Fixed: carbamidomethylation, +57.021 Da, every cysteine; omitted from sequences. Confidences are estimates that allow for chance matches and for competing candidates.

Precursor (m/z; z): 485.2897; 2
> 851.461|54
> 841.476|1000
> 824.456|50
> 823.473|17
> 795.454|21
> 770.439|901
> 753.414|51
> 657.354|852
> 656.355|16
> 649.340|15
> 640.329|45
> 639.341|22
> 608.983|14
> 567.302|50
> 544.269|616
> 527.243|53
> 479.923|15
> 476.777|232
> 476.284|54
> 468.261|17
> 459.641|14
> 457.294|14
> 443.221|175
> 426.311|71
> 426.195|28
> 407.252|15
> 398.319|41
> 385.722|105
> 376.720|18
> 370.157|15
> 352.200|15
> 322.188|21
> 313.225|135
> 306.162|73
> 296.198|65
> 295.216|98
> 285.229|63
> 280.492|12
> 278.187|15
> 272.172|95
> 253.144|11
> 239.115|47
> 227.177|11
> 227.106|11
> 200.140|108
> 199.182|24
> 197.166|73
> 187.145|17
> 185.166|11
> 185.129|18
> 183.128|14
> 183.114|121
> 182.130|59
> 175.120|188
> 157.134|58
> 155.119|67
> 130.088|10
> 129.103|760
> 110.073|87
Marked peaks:
110.073	H immonium
157.134	int(AI-CO)
175.120	y1
182.130	b2-H2O
183.114	b2-NH3
185.129	int(AI)
199.182	int(IL-CO)
200.140	b2
227.177	int(IL)
239.115	int(TH)
285.229	a3
295.216	b3-H2O
296.198	b3-NH3
306.162	y2
313.225	b3
352.200	int(LTH)
370.157	int(THM)
376.720	y6-H2O(2+)
385.722	y6(2+)
426.195	y3-NH3
426.311	b4
443.221	y3
476.284	precursor-H2O(2+)
476.777	precursor-NH3(2+)
527.243	y4-NH3
544.269	y4
639.341	y5-H2O
640.329	y5-NH3
657.354	y5
753.414	y6-NH3
770.439	y6
795.454	b7
823.473	y7-H2O
824.456	y7-NH3
841.476	y7
Candidates:
1. KAILTHMR (confidence 99%)
Molecular formula: C42H76N14O10S
Monoisotopic mass: 968.5590 Da
Mass error: +6.1 ppm
Share of listed intensity explained: 80%
Cleavages seen: 7 of 7
Taxon: Homo sapiens
Order not shown by the fragments: none

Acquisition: The material is from Homo sapiens. The digesting enzyme was trypsin. The peptide ions were fragmented by HCD.